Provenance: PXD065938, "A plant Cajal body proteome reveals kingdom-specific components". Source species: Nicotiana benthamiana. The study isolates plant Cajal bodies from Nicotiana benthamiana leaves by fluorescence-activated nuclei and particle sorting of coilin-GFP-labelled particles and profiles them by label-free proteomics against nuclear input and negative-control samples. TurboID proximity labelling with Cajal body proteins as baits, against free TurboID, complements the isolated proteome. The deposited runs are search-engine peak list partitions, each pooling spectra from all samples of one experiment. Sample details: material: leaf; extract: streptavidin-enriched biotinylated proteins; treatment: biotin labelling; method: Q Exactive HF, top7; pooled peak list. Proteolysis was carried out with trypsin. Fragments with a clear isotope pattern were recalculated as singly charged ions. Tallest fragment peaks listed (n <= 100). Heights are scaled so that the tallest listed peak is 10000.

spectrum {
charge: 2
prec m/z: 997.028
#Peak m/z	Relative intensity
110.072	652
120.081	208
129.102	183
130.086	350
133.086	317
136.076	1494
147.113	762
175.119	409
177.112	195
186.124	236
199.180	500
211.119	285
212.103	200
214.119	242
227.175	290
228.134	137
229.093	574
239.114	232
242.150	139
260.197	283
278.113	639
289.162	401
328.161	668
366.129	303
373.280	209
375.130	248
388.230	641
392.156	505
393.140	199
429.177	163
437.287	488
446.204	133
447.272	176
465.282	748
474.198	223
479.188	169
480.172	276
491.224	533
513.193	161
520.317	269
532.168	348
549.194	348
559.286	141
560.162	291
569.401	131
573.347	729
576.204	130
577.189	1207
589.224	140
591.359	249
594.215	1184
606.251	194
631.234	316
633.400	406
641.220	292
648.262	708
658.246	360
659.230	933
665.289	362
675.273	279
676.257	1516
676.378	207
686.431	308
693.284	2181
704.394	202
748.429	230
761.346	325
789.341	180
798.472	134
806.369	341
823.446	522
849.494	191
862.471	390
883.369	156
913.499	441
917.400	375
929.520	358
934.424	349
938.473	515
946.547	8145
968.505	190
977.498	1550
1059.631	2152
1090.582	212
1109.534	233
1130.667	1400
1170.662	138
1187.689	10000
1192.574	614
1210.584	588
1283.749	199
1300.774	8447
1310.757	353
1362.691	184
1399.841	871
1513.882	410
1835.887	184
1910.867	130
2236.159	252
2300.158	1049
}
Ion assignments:
mz,ion
175.12,y1
289.16,y2
388.23,y3
573.35,y4
686.43,y5
849.49,y6
946.55,y7
1059.63,y8
1130.67,y9
1187.69,y10
1300.77,y11
1399.84,y12
1513.88,y13
366.13,b3
480.17,b4
594.22,b5
693.28,b6
806.37,b7
934.42,b9
929.52,y7-NH3
1170.66,y10-NH3
1283.75,y11-NH3
576.20,b5-H2O
577.19,b5-NH3
675.27,b6-H2O
676.26,b6-NH3
789.34,b7-NH3
917.40,b9-NH3
665.29,a6
186.12,internal-NV-CO
214.12,internal-NV
229.09,internal-NN
242.15,internal-IGA
278.11,internal-YN
328.16,internal-NNV
392.16,internal-YNN
393.14,internal-DYN
491.22,internal-YNNV
136.08,Imm-Y
Best hit: SDYNNVIGALPYLK[+57.0215]VNR, probability 90%
Modified residues: carbamidomethylation on K14
Backbone bonds with an ion: 14 of 16
Measured neutral mass: 1992.041 Da
Order taken from the database: S1-Y3